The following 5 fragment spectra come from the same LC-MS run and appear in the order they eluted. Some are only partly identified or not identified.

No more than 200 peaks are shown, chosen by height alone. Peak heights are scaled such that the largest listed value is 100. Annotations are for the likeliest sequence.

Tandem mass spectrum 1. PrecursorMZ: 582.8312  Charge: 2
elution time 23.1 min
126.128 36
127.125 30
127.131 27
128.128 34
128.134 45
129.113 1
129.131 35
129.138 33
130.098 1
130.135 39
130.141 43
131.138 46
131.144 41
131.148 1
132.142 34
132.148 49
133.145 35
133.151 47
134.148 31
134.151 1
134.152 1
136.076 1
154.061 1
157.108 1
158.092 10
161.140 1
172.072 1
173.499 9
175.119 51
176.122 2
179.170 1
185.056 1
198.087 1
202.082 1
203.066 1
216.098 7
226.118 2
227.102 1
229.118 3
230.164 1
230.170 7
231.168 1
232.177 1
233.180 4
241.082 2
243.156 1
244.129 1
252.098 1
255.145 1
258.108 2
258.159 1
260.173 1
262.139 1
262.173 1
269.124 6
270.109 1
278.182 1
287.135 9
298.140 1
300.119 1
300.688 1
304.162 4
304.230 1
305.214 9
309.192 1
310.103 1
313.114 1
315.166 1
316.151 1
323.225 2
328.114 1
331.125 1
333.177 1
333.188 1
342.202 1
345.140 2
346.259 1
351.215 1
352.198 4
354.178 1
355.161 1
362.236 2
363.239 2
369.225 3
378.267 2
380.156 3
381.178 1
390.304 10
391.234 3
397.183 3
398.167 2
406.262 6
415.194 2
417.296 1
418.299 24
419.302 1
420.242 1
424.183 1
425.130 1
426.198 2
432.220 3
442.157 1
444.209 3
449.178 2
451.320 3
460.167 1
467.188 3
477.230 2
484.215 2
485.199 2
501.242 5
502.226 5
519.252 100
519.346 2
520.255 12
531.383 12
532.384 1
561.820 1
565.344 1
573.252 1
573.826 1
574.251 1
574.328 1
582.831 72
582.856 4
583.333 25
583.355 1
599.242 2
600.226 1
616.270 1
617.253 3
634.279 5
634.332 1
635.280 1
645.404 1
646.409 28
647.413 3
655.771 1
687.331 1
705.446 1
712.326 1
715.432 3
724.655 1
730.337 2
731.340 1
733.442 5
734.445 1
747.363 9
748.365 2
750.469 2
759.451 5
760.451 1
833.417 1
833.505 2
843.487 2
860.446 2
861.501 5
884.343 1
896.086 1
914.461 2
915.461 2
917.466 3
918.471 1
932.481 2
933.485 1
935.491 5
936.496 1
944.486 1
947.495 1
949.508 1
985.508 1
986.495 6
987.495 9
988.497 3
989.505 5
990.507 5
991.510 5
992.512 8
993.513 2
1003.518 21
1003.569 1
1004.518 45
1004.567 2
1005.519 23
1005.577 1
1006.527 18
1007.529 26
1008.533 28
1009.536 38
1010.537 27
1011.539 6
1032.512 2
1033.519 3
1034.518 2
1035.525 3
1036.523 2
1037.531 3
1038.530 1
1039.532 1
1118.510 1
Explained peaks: 175.119 (y1); 304.162 (y2); 432.220 (y3); 519.252 (y4); 634.279 (y5); 747.363 (y6); 418.299 (b1); 531.383 (b2); 646.409 (b3); 733.442 (b4); 861.501 (b5); 157.108 (y1-H2O); 158.092 (y1-NH3); 287.135 (y2-NH3); 415.194 (y3-NH3); 501.242 (y4-H2O); 502.226 (y4-NH3); 616.270 (y5-H2O); 617.253 (y5-NH3); 730.337 (y6-NH3); 715.432 (b4-H2O); 843.487 (b5-H2O); 390.304 (a1); 705.446 (a4); 833.505 (a5); 573.826 (precursor-H2O++); 582.831 (precursor++); 185.056 (internal-DS-H2O); 198.087 (internal-SQ-H2O); 203.066 (internal-DS); 216.098 (internal-SQ); 229.118 (internal-LD); 258.108 (internal-QE); 298.140 (internal-LDS-H2O); 313.114 (internal-DSQ-H2O); 316.151 (internal-LDS); 331.125 (internal-DSQ); 345.140 (internal-SQE); 444.209 (internal-LDSQ); 460.167 (internal-DSQE); 129.113 (imm R); 305.214 (cleaved tag); 126.128 (reporter); 127.125 (reporter); 127.131 (reporter); 128.128 (reporter); 128.134 (reporter); 129.131 (reporter); 129.138 (reporter); 130.135 (reporter); 130.141 (reporter); 131.138 (reporter); 131.144 (reporter); 131.148 (reporter); 132.142 (reporter); 132.148 (reporter); 133.145 (reporter); 133.151 (reporter); 134.148 (reporter); 134.151 (reporter); 134.152 (reporter); 176.122 (y1 M+1); 419.302 (b1 M+1); 520.255 (y4 M+1); 532.384 (b2 M+1); 574.328 (precursor-H2O++ M+1); 583.333 (precursor++ M+1); 635.280 (y5 M+1); 647.413 (b3 M+1); 731.340 (y6-NH3 M+1); 734.445 (b4 M+1); 748.365 (y6 M+1)
Putative peptide: (tmtpro)-ILDSQER (confidence 0.90)

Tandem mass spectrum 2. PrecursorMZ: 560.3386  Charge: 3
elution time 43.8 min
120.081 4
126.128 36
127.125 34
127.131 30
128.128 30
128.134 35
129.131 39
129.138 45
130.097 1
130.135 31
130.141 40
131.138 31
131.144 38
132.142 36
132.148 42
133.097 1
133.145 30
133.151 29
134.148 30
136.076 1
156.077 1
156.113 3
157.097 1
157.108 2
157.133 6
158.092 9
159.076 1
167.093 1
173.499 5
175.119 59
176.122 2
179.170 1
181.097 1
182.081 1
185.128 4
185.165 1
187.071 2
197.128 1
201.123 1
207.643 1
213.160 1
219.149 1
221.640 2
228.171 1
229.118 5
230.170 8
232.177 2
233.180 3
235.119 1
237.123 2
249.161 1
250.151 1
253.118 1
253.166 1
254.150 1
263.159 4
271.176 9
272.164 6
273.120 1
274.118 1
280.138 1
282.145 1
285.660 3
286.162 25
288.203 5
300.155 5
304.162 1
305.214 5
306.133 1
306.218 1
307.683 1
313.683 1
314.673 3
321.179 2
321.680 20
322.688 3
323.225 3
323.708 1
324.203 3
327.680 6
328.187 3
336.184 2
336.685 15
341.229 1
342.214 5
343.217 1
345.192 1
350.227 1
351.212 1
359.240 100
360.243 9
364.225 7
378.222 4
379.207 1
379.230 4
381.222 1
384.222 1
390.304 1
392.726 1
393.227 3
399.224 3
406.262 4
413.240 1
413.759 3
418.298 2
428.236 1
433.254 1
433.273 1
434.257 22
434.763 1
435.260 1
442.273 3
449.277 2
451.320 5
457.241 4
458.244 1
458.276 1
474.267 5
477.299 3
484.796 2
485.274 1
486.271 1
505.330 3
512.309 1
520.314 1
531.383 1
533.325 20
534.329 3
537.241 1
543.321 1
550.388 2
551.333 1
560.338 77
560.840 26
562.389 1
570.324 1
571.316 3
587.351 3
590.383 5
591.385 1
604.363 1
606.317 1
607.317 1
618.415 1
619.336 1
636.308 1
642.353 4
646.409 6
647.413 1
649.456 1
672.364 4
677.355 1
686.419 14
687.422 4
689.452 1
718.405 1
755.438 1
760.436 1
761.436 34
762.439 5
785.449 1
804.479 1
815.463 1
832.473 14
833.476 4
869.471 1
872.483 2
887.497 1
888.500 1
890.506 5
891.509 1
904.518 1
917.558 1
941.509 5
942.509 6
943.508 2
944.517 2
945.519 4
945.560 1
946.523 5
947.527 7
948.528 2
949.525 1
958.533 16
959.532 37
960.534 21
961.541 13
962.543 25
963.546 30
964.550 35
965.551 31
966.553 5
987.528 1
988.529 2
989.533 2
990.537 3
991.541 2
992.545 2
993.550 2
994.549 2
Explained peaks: no assignments
Putative peptide: unknown

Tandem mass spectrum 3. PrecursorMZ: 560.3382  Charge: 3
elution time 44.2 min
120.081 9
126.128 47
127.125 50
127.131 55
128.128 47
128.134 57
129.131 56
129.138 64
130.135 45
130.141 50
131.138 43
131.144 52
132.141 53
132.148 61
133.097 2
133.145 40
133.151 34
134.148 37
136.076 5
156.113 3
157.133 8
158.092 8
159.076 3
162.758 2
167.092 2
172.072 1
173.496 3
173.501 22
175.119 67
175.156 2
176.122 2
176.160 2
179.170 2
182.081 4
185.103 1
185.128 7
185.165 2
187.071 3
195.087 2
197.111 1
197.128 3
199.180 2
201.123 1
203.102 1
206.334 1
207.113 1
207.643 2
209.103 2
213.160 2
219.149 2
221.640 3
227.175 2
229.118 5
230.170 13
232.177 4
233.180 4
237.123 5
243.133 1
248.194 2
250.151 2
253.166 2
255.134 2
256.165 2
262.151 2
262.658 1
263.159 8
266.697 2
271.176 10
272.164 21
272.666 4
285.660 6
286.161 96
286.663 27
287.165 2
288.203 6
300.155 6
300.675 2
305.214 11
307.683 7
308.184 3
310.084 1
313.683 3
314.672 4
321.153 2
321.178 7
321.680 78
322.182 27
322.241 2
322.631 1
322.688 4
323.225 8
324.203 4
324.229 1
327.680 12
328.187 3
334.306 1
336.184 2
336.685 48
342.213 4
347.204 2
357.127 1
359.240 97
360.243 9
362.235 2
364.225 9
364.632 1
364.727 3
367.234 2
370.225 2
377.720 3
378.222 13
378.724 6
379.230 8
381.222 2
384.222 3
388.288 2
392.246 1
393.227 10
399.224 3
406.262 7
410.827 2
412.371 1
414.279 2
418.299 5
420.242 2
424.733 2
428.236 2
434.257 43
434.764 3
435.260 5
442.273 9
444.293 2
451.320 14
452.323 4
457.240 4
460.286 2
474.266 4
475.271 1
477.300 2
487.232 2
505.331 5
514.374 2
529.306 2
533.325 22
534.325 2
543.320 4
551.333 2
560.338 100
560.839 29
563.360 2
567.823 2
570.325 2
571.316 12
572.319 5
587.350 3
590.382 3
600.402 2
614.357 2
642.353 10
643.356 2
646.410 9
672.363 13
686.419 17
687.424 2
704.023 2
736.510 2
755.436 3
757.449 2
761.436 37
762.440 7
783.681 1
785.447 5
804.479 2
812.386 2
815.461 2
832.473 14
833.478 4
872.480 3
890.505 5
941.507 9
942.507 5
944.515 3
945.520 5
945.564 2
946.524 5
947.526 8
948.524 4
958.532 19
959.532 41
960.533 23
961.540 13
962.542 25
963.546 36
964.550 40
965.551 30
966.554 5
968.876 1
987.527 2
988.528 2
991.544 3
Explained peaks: no assignments
Putative peptide: none found

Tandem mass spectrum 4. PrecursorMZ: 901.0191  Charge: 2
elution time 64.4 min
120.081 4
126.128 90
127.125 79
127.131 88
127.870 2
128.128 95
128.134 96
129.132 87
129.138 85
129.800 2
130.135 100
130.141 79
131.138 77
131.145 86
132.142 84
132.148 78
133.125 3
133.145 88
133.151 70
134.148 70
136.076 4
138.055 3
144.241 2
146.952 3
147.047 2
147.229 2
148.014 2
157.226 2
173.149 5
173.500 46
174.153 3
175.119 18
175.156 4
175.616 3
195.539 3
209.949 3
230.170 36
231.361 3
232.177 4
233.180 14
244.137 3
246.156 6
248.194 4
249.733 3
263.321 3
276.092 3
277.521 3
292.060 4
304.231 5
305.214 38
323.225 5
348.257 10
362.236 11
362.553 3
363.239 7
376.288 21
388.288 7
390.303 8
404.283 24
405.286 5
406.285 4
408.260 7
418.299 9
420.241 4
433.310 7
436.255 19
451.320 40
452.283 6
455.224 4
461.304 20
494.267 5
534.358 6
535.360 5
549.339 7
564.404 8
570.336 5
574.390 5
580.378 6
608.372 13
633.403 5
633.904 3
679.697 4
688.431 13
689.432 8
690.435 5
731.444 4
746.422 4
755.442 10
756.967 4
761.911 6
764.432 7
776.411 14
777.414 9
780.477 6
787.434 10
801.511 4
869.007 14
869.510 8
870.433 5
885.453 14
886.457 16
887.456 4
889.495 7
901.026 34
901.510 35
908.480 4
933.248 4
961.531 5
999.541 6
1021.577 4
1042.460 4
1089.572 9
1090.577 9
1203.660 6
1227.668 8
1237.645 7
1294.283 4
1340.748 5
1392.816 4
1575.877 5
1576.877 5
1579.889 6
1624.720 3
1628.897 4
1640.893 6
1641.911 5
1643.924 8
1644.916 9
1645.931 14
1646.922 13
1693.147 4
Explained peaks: 451.320 (y1); 564.404 (y2); 780.477 (y4); 436.255 (b1); 549.339 (b2); 764.432 (b4); 908.480 (b6); 1021.577 (b7); 1237.645 (b9); 433.310 (y1-H2O); 746.422 (b4-H2O); 1090.577 (b8-H2O); 408.260 (a1); 901.026 (precursor++); 305.214 (cleaved tag); 126.128 (reporter); 127.125 (reporter); 127.131 (reporter); 128.128 (reporter); 128.134 (reporter); 129.132 (reporter); 129.138 (reporter); 130.135 (reporter); 130.141 (reporter); 131.138 (reporter); 131.145 (reporter); 132.142 (reporter); 132.148 (reporter); 133.145 (reporter); 133.151 (reporter); 134.148 (reporter)
Putative peptide: (tmtpro)-MLTNGSLSEIK(tmtpro) (confidence 0.75); alternatively something unlisted (confidence 0.25)

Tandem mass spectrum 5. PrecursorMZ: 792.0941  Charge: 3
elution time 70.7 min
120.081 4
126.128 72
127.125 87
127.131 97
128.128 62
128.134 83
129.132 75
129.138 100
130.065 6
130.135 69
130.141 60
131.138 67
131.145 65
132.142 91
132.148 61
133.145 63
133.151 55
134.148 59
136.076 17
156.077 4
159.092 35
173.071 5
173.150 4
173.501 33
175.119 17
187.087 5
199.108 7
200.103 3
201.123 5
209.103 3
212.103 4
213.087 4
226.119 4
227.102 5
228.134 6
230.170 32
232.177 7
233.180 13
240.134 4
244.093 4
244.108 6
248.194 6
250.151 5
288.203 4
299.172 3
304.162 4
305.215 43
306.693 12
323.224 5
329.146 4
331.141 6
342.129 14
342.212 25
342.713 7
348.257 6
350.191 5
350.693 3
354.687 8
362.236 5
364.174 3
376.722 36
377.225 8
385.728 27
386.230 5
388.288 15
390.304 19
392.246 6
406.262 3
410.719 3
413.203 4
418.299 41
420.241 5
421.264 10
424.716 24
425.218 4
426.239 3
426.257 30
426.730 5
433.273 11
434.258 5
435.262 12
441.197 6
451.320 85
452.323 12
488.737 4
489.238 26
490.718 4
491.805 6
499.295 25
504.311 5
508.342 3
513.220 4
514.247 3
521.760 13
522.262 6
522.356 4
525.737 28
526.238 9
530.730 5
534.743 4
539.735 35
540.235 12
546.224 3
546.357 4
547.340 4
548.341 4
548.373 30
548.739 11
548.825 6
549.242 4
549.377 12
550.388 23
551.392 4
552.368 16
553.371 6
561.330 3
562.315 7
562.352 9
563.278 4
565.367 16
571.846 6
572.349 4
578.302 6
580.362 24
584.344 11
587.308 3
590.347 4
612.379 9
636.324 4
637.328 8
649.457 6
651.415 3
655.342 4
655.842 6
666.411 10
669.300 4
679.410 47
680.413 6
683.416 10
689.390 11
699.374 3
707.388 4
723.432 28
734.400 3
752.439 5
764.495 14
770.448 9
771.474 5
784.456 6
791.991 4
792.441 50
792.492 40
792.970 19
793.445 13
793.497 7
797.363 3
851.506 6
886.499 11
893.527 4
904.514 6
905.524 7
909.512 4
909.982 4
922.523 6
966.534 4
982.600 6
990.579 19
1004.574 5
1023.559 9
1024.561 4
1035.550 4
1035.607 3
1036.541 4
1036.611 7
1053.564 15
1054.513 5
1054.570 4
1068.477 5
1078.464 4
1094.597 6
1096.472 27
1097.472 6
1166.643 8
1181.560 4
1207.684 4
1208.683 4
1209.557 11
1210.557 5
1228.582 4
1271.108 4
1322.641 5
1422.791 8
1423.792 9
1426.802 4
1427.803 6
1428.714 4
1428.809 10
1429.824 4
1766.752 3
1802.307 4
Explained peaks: 175.119 (y1); 304.162 (y2); 771.474 (y6); 886.499 (y7); 1023.559 (y8); 1094.597 (y9); 1207.684 (y10); 433.273 (b1); 561.330 (b2); 689.390 (b3); 1054.513 (b6); 136.076 (imm Y); 305.215 (cleaved tag); 126.128 (reporter); 127.125 (reporter); 127.131 (reporter); 128.128 (reporter); 128.134 (reporter); 129.132 (reporter); 129.138 (reporter); 130.135 (reporter); 130.141 (reporter); 131.138 (reporter); 131.145 (reporter); 132.142 (reporter); 132.148 (reporter); 133.145 (reporter); 133.151 (reporter); 134.148 (reporter); 1024.561 (y8 M+1); 1208.683 (y10 M+1)
Putative peptide: (tmtpro)-QQQYSDLLAHDQLLLER (confidence 0.80); alternatively something unlisted (confidence 0.20)

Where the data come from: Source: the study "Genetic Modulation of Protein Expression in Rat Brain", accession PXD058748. Organism(s): Rattus norvegicus. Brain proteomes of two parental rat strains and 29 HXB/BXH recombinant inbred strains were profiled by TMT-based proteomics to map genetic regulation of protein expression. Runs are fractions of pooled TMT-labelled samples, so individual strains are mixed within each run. Sample details: material: whole brain. Cleavage enzyme: trypsin. Mass spectrometer Orbitrap Fusion, fragmentation HCD.